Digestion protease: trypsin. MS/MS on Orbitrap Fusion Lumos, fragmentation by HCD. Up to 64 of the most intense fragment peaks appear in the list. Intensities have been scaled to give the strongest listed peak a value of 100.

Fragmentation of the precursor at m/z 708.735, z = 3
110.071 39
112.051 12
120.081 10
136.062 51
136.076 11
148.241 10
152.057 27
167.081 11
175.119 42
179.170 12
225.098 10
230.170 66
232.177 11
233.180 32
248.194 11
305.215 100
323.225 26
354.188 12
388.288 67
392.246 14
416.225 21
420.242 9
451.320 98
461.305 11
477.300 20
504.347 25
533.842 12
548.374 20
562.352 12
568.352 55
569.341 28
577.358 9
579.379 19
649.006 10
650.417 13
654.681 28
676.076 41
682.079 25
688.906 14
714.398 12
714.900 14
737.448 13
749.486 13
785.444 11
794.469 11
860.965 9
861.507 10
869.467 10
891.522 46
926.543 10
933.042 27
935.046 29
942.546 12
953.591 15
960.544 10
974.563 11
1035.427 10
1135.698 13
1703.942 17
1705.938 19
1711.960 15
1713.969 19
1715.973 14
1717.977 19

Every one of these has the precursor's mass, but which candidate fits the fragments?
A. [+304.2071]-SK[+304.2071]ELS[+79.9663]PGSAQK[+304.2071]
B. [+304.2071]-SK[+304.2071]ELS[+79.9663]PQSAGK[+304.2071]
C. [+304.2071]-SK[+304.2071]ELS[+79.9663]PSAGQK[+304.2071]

A

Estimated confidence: very strong, 99%
Peaks accounted for: 305.215 -> whole tag, 392.246 -> b1, 451.320 -> y1, 477.300 -> b3^2, 533.842 -> b4^2, 562.352 -> y2-NH3, 568.352 -> b5-H3PO4^2, 579.379 -> y2, 650.417 -> y3, 676.076 -> prec-H3PO4^3, 688.906 -> b8-H3PO4^2, 737.448 -> y4, 794.469 -> y5, 891.522 -> y6, 953.591 -> b3, 960.544 -> y7-H3PO4, 1135.698 -> b5-H3PO4